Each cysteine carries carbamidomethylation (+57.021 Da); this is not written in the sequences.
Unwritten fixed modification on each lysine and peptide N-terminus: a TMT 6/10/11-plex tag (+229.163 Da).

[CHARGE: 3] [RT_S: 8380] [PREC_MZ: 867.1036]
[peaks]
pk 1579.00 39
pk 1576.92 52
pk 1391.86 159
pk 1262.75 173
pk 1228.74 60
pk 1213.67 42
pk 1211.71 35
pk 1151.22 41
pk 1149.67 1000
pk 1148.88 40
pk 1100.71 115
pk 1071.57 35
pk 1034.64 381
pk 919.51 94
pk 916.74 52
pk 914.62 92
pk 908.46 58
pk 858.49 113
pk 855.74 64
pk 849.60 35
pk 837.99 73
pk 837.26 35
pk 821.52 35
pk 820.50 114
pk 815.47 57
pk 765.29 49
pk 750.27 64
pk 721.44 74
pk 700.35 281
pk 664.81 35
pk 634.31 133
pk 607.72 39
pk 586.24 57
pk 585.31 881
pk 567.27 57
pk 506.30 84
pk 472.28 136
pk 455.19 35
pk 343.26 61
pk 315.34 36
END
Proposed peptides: {"N[Deamidated]PPSNTLFIGGLSYSASEDMIR": "20%", "NPPSN[Deamidated]TLFIGGLSYSASEDMIR": "15%"}
Localization is not certain.
Ion assignments (top candidate): {"721.44": "b12²⁺", "750.27": "y6", "908.46": "y8", "1071.57": "y9"}

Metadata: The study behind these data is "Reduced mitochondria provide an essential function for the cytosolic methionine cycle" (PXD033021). Origin (species): Paratrimastix pyriformis. Sample conditions: material: cells; tmt channels: differential centrifugation subcellular fractions (LOPIT). Digestion enzyme: trypsin. Data were collected with CID fragmentation on Orbitrap Fusion. Expect fragment mass errors of up to 0.5 m/z.